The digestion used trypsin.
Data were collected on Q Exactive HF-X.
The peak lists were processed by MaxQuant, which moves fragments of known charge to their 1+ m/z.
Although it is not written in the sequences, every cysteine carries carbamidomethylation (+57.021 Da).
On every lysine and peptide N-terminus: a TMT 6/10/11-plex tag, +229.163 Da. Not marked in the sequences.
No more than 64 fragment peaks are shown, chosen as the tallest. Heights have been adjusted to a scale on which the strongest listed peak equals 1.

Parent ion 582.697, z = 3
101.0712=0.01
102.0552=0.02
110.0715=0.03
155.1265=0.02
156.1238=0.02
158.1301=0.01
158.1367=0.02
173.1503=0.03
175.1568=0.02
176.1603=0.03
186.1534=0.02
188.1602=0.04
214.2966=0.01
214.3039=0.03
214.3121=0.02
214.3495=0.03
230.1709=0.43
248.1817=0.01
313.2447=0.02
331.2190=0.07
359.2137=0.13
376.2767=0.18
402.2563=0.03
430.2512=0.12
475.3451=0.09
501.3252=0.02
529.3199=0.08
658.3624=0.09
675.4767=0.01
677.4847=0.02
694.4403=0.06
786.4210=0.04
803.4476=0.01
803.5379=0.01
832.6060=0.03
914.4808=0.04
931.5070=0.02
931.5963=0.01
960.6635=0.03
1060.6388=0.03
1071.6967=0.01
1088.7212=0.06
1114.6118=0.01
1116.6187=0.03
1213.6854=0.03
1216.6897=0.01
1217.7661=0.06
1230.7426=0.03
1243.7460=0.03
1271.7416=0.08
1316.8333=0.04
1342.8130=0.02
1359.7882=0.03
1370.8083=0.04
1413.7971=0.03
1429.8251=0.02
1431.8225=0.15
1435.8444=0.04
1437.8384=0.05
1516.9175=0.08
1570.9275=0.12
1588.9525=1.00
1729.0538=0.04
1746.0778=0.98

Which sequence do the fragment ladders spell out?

The precursor at m/z 582.697, charge 3+, has a neutral mass of 1745.069 Da.

y series, read from the C-terminus, starting from water plus a proton (19.018):
y1 376.2767: +357.2589 = K(+229.16)
y2 475.3451: +99.0684 = V
y3 832.6060: +357.2609 = K(+229.16)
y4 960.6635: +128.0575 = Q
y5 1088.7212: +128.0577 = Q
y6 1217.7661: +129.0449 = E
y7 1316.8333: +99.0672 = V
Delta (MH+ - last y): 429.24 = a gap consistent with A + E, after taking off the terminal +229.16

b-ion ladder, read starting at the N-terminus, from a single proton (1.007):
b1 359.2137: +358.2064 = E with the terminal +229.16
b2 430.2512: +71.0375 = A
b3 529.3199: +99.0687 = V
b4 658.3624: +129.0425 = E
b5 786.4210: +128.0586 = Q
b6 914.4808: +128.0598 = Q
b7 1271.7416: +357.2608 = K(+229.16)
b8 1370.8083: +99.0667 = V
What is left from the last b ion to MH+ less water: 357.26 = K(+229.16)

The peptide comes out as EAVEQQKVK, calculated mass 1745.066 Da.

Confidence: 0.99
Assignments:
101.07 Q immonium
102.06 E immonium
230.17 tag ion
331.22 a1+
359.21 b1+
376.28 y1+
402.26 a2+
430.25 b2+
475.35 y2+
501.33 a3+
529.32 b3+
658.36 b4+
694.44 y8++
786.42 b5+
832.61 y3+
914.48 b6+
960.66 y4+
1071.70 y5-NH3+
1088.72 y5+
1217.77 y6+
1243.75 a7+
1271.74 b7+
1316.83 y7+
1342.81 a8+
1370.81 b8+
1746.08 precursor+